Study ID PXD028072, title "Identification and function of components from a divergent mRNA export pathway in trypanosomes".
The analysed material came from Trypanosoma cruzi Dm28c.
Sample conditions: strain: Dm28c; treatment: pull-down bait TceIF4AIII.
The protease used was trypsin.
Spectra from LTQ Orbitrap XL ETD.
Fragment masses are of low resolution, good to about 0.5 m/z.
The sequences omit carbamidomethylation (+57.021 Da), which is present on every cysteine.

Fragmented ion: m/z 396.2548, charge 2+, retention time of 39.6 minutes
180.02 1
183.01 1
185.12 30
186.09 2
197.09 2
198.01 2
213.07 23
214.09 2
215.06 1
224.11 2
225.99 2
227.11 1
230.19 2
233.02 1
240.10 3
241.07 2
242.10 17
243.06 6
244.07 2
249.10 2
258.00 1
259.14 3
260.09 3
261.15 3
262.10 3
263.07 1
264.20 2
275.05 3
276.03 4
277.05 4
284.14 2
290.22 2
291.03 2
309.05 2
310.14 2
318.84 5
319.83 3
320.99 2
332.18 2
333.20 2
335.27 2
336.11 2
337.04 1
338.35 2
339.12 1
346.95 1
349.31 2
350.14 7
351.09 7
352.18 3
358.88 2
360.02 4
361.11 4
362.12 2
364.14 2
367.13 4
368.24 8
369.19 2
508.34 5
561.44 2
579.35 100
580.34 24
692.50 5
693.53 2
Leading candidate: VIATFIK, good, 90%
Mods: none
Chemical formula: C39H66N8O9
Monoisotopic mass: 790.4953 Da
Precursor error: -0.3 ppm
Backbone bonds with an ion: 3 of 6
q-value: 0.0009
Source protein: Pre-mRNA-processing factor 19 (TCDM_08983, V5B6K3)
Protein's organism: Trypanosoma cruzi
Measured neutral mass: 790.495 Da
Stretches of unproven order: T4-K7
Fragment ions:
- a2, 185.12
- b2, 213.07
- y2-H2O, 242.10
- b3, 284.14
- b4-NH3, 368.24
- b4-NH3 13C, 369.19
- y4, 508.34
- y5-H2O, 561.44
- y5, 579.35
- y5 13C, 580.34
- y6, 692.50
- y6 13C, 693.53